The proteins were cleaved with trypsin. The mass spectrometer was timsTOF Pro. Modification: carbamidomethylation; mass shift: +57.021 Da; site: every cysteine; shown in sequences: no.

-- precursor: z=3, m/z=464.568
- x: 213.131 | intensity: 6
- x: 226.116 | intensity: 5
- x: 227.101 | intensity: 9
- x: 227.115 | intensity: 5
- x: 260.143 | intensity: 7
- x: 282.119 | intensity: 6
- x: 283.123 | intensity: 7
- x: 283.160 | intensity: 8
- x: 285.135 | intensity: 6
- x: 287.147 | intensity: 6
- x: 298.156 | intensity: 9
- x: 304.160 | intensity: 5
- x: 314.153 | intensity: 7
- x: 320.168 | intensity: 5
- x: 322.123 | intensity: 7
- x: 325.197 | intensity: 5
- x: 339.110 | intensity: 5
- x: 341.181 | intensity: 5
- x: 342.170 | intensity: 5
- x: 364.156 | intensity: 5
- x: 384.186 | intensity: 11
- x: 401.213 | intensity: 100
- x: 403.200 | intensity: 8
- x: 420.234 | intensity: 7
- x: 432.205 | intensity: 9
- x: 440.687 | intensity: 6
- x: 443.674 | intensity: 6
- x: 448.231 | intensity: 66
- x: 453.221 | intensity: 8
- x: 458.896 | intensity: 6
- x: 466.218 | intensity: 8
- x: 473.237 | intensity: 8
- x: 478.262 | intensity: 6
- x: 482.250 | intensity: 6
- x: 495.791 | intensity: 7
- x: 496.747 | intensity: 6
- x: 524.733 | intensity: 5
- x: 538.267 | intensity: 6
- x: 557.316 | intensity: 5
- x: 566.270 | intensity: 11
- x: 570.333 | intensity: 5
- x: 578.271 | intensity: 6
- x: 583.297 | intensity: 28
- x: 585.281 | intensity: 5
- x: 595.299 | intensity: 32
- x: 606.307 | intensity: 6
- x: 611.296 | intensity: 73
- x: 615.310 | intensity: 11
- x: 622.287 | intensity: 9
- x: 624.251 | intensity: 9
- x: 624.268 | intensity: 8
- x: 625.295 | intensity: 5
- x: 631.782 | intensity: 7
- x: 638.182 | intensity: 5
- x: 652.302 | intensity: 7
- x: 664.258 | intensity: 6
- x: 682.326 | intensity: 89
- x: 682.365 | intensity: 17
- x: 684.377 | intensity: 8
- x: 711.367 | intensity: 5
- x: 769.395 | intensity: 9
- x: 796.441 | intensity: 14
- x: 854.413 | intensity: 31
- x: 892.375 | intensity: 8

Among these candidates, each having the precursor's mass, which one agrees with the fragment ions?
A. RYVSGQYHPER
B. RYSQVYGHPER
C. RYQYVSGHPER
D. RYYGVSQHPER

RYQYVSGHPER, candidate C.

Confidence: 99%
Interpreted peaks:
int. PE: 227.101
int. SGH: 282.119
y5^2: 298.156
y2: 304.160
b2: 320.168
y3-NH3: 384.186
y3: 401.213
a3: 420.234
b3: 448.231
p-NH3^3: 458.896
y4: 538.267
y5-NH3: 578.271
a4: 583.297
y5: 595.299
b4: 611.296
y6: 682.326
b7: 854.413